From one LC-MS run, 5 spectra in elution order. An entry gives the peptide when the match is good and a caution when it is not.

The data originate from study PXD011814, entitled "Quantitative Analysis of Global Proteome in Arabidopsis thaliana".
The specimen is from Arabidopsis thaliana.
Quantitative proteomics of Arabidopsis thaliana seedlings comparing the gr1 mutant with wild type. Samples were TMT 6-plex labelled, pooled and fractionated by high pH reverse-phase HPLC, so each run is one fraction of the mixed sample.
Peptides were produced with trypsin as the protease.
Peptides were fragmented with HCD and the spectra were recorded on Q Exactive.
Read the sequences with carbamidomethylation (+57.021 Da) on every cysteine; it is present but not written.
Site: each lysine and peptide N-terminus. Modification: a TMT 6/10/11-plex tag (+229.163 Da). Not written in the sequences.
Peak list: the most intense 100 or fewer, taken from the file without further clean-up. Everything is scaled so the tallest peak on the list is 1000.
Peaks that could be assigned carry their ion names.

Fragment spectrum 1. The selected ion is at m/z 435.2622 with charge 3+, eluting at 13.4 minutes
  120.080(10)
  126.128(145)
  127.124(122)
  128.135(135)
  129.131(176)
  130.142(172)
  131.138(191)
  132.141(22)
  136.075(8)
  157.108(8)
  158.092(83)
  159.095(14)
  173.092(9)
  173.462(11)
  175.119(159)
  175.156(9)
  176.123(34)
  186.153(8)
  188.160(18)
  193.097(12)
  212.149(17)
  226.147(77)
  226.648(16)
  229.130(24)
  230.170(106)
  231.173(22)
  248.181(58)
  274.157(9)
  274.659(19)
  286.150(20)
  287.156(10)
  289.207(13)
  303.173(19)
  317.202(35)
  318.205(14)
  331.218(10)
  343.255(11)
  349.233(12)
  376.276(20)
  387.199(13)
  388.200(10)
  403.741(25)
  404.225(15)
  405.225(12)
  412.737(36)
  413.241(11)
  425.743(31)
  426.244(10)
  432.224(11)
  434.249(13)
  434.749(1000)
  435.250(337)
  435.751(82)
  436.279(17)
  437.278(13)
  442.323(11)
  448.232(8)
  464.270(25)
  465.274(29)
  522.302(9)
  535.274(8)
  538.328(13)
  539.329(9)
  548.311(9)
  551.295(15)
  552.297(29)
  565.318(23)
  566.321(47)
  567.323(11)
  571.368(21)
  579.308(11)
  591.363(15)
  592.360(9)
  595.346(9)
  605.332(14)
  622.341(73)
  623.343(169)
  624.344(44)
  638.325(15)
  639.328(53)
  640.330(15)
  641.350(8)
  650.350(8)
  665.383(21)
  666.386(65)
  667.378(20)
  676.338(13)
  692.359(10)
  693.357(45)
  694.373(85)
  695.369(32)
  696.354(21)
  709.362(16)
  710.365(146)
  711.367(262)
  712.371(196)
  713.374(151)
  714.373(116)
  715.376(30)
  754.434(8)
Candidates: no reliable match

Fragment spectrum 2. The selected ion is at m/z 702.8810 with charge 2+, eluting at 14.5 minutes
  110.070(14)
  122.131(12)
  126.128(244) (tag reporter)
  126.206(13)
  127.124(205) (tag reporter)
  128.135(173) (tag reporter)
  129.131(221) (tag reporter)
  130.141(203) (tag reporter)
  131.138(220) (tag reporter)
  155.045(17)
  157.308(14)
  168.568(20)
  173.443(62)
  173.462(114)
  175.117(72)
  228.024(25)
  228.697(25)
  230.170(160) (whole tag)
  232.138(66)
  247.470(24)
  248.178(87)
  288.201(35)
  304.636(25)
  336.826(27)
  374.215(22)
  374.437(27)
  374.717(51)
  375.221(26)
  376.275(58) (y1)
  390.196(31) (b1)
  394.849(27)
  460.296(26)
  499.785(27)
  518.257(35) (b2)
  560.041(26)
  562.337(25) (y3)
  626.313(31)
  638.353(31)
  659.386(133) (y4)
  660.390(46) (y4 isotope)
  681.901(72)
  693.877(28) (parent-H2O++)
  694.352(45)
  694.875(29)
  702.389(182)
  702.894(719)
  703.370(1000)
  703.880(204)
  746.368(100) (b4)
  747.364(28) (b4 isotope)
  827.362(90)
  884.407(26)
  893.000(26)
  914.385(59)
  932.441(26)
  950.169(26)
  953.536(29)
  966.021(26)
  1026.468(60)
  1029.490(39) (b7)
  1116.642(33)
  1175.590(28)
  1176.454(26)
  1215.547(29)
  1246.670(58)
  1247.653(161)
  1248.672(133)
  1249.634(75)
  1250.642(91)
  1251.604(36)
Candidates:
1. CQVEPGEK | 0.60
2. another sequence or form | 0.40

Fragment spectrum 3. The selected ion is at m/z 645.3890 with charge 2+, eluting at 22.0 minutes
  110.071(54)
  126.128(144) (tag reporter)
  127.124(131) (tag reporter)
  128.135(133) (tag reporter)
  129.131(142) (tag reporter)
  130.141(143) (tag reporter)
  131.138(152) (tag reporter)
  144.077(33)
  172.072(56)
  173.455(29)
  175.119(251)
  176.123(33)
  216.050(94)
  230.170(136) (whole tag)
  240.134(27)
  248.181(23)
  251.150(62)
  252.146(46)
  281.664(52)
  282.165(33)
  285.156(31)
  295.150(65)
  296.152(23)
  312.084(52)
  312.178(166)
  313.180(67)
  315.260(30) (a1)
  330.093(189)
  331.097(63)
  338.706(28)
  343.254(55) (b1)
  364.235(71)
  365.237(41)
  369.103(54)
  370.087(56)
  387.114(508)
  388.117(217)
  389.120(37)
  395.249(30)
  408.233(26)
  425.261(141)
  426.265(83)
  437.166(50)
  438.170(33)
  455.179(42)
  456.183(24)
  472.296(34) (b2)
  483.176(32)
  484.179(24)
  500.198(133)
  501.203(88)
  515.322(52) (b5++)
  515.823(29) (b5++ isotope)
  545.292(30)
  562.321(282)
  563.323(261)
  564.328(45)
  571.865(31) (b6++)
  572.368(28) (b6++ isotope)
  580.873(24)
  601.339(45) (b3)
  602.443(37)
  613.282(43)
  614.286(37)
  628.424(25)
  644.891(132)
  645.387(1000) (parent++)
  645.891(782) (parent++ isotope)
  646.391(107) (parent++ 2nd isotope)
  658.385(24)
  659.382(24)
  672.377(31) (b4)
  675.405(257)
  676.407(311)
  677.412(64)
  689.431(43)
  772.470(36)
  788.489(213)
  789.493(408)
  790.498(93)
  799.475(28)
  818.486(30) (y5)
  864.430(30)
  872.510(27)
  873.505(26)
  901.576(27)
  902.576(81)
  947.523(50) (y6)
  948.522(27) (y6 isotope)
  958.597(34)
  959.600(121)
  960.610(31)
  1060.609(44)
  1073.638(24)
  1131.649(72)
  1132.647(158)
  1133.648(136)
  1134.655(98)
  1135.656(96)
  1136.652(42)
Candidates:
1. LEEAKLE | 0.55
2. another sequence or form | 0.45

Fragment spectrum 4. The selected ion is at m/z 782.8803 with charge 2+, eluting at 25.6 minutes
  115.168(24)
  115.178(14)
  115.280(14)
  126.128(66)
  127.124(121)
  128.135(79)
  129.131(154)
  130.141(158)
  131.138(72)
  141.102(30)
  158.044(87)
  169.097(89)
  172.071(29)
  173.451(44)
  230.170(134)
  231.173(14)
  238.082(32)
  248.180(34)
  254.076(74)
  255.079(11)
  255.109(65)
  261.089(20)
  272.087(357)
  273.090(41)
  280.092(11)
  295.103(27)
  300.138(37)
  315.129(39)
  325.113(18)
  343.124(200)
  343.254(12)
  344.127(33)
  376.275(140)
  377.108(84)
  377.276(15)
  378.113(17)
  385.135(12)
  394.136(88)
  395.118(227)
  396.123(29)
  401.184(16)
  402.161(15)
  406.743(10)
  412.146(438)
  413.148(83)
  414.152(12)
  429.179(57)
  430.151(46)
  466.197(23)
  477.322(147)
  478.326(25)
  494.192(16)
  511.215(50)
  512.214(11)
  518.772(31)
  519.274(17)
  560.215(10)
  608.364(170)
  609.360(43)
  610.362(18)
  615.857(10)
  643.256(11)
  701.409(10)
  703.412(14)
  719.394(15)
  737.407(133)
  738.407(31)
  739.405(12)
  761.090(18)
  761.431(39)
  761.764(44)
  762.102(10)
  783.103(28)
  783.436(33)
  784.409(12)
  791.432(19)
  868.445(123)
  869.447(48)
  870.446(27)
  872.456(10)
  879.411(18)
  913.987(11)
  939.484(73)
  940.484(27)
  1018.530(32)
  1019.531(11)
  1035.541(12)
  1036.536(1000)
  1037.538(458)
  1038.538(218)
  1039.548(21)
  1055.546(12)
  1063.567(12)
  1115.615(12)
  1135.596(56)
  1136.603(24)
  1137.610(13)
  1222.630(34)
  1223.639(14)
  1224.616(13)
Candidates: no peptide assigned

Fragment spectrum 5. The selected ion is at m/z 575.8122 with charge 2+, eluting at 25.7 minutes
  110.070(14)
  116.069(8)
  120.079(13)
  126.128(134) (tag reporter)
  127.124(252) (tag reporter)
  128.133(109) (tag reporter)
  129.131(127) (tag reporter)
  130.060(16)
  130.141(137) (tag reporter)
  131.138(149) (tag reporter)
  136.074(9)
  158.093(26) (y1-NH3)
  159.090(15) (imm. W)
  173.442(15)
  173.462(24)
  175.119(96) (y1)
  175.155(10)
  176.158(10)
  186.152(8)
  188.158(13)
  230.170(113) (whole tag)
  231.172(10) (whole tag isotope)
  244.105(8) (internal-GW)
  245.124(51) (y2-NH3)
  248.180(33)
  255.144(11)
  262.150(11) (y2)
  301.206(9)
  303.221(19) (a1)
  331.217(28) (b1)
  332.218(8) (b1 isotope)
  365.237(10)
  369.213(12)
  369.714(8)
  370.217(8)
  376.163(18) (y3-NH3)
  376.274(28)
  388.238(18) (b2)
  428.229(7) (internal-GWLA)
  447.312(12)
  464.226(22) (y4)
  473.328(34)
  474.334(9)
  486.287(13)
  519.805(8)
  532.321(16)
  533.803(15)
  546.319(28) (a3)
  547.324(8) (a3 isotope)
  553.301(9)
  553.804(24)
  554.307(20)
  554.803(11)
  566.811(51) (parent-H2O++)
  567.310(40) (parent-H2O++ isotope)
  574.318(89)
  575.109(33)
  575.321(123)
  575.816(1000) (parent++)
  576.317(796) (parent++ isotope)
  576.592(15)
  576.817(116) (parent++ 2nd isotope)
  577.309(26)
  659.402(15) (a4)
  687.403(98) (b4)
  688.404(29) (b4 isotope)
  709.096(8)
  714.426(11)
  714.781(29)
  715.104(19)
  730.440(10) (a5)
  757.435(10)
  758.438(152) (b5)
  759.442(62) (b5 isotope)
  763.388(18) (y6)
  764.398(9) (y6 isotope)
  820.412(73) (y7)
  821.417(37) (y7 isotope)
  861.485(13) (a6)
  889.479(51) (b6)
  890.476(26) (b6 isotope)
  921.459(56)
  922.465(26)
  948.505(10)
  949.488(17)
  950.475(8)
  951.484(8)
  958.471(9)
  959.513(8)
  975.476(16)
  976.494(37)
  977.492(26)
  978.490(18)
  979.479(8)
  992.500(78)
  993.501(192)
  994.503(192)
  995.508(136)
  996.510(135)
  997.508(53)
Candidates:
1. TGWLAMSR | 0.65
2. another sequence or form | 0.35